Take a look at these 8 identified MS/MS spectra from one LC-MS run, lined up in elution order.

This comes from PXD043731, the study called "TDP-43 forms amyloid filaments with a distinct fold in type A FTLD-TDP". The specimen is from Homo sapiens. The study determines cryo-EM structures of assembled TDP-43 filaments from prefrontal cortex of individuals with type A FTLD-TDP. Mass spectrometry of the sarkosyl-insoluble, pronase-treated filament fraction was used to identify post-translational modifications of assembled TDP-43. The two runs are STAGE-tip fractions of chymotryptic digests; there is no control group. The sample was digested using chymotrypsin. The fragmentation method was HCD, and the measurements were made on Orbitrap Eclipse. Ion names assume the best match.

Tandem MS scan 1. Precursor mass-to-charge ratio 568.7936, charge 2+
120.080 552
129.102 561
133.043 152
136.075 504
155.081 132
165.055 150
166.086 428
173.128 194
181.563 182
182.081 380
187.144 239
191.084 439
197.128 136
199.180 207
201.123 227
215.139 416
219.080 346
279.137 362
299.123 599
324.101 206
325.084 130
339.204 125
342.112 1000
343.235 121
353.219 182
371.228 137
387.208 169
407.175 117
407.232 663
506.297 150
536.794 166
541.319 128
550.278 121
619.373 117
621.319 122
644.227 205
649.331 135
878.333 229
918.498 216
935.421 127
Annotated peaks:
y(2)	279.137
y(3)	407.232
y(4)	506.297
y(5)	619.373
y(8)	918.498
b(2)	219.080
y(2)-CH4SO	215.139
y(3)-CH4SO	343.235
b(2)-CH4SO	155.081
a(2)	191.084
precursor-CH4SO^2	536.794
Sequences that fit:
1) M(+15.99)ANGQLVKM(+15.99)L 99%
PTMs: oxidation on M1 and oxidation on M9
Elemental formula: C47H85N13O15S2
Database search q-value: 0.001

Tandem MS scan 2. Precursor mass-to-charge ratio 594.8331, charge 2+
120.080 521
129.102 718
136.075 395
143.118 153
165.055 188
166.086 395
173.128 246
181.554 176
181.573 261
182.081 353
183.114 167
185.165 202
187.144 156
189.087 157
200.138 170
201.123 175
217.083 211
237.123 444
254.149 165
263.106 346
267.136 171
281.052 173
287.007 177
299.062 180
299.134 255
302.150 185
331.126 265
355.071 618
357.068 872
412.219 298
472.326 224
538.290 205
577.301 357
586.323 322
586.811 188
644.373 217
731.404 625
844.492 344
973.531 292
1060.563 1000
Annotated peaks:
y(4)	472.326
y(6)	644.373
y(7)	731.404
y(8)	844.492
y(9)	973.531
y(10)	1060.563
precursor-NH3^2	586.323
Sequences that fit:
1) KSEISGDLARL 99%
PTMs: none
Elemental formula: C50H89N15O18
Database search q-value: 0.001
Protein match: Annexin A6 (ANXA6, P08133)
Protein's organism: Homo sapiens

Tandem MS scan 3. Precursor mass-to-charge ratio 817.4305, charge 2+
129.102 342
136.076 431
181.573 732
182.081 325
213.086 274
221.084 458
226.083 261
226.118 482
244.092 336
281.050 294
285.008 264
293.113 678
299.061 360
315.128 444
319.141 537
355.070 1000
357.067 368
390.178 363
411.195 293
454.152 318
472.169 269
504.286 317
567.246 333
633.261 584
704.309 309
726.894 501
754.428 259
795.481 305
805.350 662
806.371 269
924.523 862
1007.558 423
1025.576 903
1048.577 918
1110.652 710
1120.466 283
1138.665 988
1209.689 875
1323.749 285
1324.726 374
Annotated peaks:
y(1)	182.081
b(9)	795.481
b(10)	924.523
b(11)	1025.576
b(12)	1138.665
b(13)	1209.689
b(14)	1323.749
b(15)^2	726.894
y(2)-H2O	293.113
b(11)-H2O	1007.558
b(11)-H2O^2	504.286
int(ANE)	315.128
imm Y	136.076
Sequences that fit:
1) VAVARAGGIETIANEY 90%
PTMs: none
Elemental formula: C71H116N20O24
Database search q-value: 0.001
Protein match: Heat shock 70 kDa protein 4 (HSPA4, P34932)
Protein's organism: Homo sapiens

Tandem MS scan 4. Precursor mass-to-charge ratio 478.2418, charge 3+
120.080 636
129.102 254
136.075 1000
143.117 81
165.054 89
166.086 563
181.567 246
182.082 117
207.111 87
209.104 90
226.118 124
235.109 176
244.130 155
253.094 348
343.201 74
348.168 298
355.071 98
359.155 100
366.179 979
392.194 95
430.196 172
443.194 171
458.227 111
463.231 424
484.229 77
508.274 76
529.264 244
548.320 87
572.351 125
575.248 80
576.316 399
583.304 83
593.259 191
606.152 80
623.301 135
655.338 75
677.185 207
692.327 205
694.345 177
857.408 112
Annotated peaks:
y(1)	166.086
y(4)	508.274
y(5)	623.301
y(6)	694.345
y(7)	857.408
b(2)	253.094
b(3)	366.179
b(4)	463.231
b(5)	576.316
b(3)-H2O	348.168
a(5)	548.320
int(YA-CO)	207.111
int(YA)	235.109
int(DK)	244.130
int(DKD)	359.155
int(ADKD)	430.196
int(DKDV)	458.227
imm F	120.080
imm Y	136.075
Sequences that fit:
1) HDIPIYADKDVF 99%
PTMs: none
Elemental formula: C67H97N15O20
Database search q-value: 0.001
Protein match: Inorganic pyrophosphatase (PPA1, Q15181)
Protein's organism: Homo sapiens

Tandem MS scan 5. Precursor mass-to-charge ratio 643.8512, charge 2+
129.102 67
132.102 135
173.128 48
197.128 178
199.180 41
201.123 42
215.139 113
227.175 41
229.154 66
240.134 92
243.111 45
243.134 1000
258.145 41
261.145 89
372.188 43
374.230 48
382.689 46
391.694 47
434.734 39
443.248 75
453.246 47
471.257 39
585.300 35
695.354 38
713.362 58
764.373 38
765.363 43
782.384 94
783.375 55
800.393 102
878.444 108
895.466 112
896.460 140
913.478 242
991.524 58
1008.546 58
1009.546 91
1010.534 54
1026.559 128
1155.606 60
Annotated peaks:
y(1)	132.102
y(2)	261.145
y(3)	374.230
b(2)	258.145
b(3)	372.188
b(4)	471.257
b(5)	585.300
b(6)	713.362
b(7)	800.393
b(8)	913.478
b(9)	1026.559
b(10)	1155.606
y(2)-H2O	243.134
b(2)-H2O	240.134
b(4)-H2O	453.246
b(6)-H2O	695.354
b(7)-H2O	782.384
b(7)-H2O^2	391.694
b(8)-H2O	895.466
b(9)-H2O	1008.546
int(SL-CO)	173.128
int(LL-CO)	199.180
int(SL)	201.123
int(LL)	227.175
int(NQ)	243.111
int(SLLE)	443.248
Sequences that fit:
1) EKNVNQSLLEL 99%
PTMs: none
Elemental formula: C55H95N15O20
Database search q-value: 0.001

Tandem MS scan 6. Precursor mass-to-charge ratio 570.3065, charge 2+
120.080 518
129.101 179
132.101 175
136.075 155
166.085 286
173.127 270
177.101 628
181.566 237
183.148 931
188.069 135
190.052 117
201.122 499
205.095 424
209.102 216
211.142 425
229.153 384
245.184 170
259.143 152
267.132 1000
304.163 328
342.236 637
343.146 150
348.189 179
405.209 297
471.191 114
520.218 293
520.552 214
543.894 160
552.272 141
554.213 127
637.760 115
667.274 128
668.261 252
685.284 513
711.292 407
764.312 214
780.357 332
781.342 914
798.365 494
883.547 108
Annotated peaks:
y(1)	132.101
y(2)	245.184
y(3)	342.236
b(6)	685.284
b(7)	798.365
b(5)-NH3	554.213
b(6)-H2O	667.274
b(6)-NH3	668.261
b(7)-H2O	780.357
b(7)-NH3	781.342
Sequences that fit:
1) QANQENLPIL 90%
PTMs: none
Elemental formula: C49H82N14O17
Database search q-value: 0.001
Protein match: Sodium/potassium-transporting ATPase subunit alpha-1 (ATP1A1, P05023)
Protein's organism: Homo sapiens

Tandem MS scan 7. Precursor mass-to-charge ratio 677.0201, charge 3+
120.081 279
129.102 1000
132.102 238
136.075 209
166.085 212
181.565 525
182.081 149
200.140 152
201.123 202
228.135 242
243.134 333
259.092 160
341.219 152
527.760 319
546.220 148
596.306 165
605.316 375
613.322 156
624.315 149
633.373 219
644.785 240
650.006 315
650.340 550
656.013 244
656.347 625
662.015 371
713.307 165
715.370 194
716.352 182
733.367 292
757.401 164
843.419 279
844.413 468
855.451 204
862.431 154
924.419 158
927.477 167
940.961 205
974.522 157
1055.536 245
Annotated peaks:
y(1)	132.102
y(5)	605.316
y(6)	733.367
y(8)	974.522
b(5)	613.322
b(7)	855.451
b(9)	1055.536
y(2)-H2O	243.134
y(6)-H2O	715.370
y(6)-NH3	716.352
y(7)-H2O	843.419
y(7)-NH3	844.413
b(2)-H2O^2	120.081
b(5)-NH3	596.306
b(16)-NH3^2	940.961
Sequences that fit:
1) QKLQDLEEALQQSKEEL 90%
PTMs: none
Elemental formula: C86H145N23O33
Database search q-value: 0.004
Protein match: Keratin, type II cytoskeletal 1b (KRT77, Q7Z794)
Protein's organism: Homo sapiens

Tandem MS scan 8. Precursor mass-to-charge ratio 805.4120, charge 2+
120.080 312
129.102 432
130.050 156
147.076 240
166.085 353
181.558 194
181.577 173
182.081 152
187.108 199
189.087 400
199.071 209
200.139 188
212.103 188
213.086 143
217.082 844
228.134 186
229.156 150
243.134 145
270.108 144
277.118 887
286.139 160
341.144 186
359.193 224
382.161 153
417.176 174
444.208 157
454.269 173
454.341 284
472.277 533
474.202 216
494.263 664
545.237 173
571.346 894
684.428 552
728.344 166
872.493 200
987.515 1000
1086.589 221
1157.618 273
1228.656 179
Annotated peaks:
y(1)	166.085
y(3)	382.161
b(3)	359.193
b(4)	472.277
b(5)	571.346
b(6)	684.428
b(8)	872.493
b(9)	987.515
b(9)^2	494.263
b(10)	1086.589
b(11)	1157.618
b(12)	1228.656
y(2)-H2O	277.118
b(2)-H2O	213.086
b(4)-H2O	454.269
int(SE-CO)	189.087
int(SE-H2O)	199.071
int(SE)	217.082
int(DVA)	286.139
int(KIVI)	454.341
imm F	120.080
Sequences that fit:
1) TEKIVIGMDVAASEF 99%
PTMs: none
Elemental formula: C71H116N16O24S
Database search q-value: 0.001
Protein match: Gamma-enolase (ENO2, P09104)
Protein's organism: Homo sapiens